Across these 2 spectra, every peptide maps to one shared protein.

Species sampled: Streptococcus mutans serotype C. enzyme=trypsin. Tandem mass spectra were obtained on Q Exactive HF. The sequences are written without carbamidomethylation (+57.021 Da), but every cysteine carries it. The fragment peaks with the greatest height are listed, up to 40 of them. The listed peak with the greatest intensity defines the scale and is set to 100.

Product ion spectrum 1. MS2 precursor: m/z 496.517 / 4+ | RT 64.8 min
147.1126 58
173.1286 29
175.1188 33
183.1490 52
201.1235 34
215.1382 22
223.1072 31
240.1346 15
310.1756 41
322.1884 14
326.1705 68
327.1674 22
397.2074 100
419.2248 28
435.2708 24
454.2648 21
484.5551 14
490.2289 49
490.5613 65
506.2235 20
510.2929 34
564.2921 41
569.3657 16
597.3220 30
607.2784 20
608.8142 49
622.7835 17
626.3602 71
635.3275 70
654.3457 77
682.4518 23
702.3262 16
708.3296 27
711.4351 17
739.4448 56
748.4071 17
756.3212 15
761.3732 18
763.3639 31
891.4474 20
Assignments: 147.1126 y1, 310.1756 y2, 326.1705 int(PID), 397.2074 y3, 454.2648 int(KPID), 506.2235 b4, 510.2929 y4, 597.3220 y5, 608.8142 b11^2, 654.3457 y6, 763.3639 b7, 891.4474 b8
Rank 1: FDKDSGLKPIDIGSISYK
Estimated probability: 99%
Next best: none
Probably co-isolated: IRAVGELLANQFR/3 at m/z 496.29, with 175.1188 y1, 322.1884 y2, 564.2921 y4, 626.3602 b6, 635.3275 y5, 739.4448 b7, 748.4071 y6

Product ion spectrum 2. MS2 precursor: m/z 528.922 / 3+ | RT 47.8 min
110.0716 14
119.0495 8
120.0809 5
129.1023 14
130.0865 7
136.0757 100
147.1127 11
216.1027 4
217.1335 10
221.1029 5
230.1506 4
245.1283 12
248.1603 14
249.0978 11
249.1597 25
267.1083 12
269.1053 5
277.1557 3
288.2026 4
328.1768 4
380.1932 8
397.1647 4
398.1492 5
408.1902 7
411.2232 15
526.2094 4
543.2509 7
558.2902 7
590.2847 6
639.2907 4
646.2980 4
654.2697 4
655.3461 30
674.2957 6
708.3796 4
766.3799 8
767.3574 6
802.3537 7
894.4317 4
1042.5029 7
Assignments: 110.0716 H immonium, 120.0809 F immonium, 129.1023 y1-H2O, 130.0865 y1-NH3, 136.0757 Y immonium, 147.1127 y1, 217.1335 int(PF-CO), 230.1506 y2-H2O, 245.1283 int(PF), 248.1603 y2, 249.0978 int(EH-H2O), 249.1597 a2, 267.1083 int(EH), 269.1053 int(HM), 277.1557 b2, 328.1768 y5^2, 380.1932 int(LEH), 397.1647 int(HMQ), 398.1492 int(EHM), 408.1902 int(PFY), 411.2232 y3, 526.2094 int(EHMQ), 543.2509 b4, 558.2902 y4, 590.2847 y9^2, 646.2980 y10-NH3^2, 655.3461 y5, 674.2957 b5, 766.3799 y6-NH3, 802.3537 b6, 894.4317 y7-NH3, 1042.5029 y8
Rank 1: YLEHMQQPFYTK
Estimated probability: 99%
Next best: none

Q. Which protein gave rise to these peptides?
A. LTA synthase family protein (IGS65_004215, A0AAX1K4M8).

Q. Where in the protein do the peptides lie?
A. YLEHMQQPFYTK (410-421), FDKDSGLKPIDIGSISYK (642-659).

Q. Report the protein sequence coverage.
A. Residue count: 30 covered of 717 total (4%).